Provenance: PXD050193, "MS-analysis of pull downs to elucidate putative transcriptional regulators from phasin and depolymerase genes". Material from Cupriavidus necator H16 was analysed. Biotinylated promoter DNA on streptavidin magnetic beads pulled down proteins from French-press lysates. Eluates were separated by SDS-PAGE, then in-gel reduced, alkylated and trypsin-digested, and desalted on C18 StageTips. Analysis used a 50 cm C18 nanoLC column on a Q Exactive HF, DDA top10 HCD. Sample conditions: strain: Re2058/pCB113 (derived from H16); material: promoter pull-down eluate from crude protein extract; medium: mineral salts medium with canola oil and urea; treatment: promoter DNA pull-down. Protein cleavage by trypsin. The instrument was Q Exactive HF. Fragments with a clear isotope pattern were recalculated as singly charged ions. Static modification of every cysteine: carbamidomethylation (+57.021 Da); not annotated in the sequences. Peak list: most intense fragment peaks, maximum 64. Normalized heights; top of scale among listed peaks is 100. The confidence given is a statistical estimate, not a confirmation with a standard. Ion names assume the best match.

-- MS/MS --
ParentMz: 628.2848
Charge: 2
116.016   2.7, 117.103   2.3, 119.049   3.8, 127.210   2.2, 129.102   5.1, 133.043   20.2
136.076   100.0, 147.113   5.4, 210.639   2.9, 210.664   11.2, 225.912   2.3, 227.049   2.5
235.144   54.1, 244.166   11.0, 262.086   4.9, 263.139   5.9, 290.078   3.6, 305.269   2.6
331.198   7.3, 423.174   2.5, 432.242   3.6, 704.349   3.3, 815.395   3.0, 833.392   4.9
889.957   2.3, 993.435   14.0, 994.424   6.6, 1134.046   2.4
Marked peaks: y1 +K (147.113), y2 +P (244.166), y3 +S (331.198), y4 +T (432.242), y7 +NSA (704.349), y8 +E (833.392), y9 +C (993.435), b2 +YV (263.139), b3 +C (423.174), y1-H2O (129.102), y8-H2O (815.395), a2 (235.144), internal-CE-CO (262.086), internal-CE (290.078), imm. C(cam) (133.043), imm. Y (136.076)
Ranked matches:
- YVCENSATSPK	99%
Modified residues: only the fixed ones
Elemental formula: C52H82N14O20S
Precursor mass error: -0.0 ppm
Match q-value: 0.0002
Taxon: Cupriavidus necator
Residues the ladder does not order: Y1-V2, N5-A7